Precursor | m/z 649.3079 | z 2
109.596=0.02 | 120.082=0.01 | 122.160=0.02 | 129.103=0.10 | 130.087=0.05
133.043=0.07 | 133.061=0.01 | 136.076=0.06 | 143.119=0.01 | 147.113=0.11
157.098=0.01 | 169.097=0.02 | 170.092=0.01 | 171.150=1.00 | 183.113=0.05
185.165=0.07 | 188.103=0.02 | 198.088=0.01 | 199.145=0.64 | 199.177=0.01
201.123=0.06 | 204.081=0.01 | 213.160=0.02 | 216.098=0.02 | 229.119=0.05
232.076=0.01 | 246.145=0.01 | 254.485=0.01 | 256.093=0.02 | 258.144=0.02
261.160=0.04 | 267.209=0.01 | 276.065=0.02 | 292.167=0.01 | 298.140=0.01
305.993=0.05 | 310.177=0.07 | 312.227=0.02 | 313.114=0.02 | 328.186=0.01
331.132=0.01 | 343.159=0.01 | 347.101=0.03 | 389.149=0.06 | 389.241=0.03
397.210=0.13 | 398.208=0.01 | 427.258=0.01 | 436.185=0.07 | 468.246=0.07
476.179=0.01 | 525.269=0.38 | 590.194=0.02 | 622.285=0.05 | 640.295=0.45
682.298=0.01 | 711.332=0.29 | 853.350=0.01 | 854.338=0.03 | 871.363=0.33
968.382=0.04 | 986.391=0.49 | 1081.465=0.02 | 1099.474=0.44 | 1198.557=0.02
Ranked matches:
#1 VVLDC(cam)AN(deam)GASYK (high, 99%)
Intensity explained: 91% | Cleavages seen: 10 of 11 | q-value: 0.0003 | Source protein: Phosphoglucosamine mutase (glmM, Q18CL0) | Species: Clostridioides difficile | Measured neutral mass: 1296.601 Da
Peak assignments: 171.150 a2; 199.145 b2; 986.391 y9; 640.295 y6; 1099.474 y10; 525.269 y5; 871.363 y8; 711.332 y7; 397.210 y3; 147.113 y1; 129.103 y1-H2O; 468.246 y4; 185.165 internal VL-CO; 310.177 y2; 133.043 immonium C(cam); 436.185 y8^2+; 389.149 internal LDC(cam); 201.123 internal LD-CO; 136.076 immonium Y; 622.285 y6-H2O; 130.087 y1-NH3; 229.119 internal LD; 968.382 y9-H2O; 854.338 y8-NH3; 347.101 internal DC(cam)A; 1081.465 y10-H2O; 276.065 internal DC(cam); 213.160 internal VL; 312.227 b3; 216.098 internal GAS; 204.081 internal C(cam)A-CO; 198.088 internal GAS-H2O; 853.350 y8-H2O; 232.076 internal C(cam)A; 328.186 internal VLD; 427.258 b4; 292.167 y2-H2O

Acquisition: The sample derives from Clostridioides difficile 630. Sample details: strain: 630; material: spores; extract: total spore proteins, urea 8 M. Protease: trypsin. These are HCD spectra acquired on Q Exactive HF.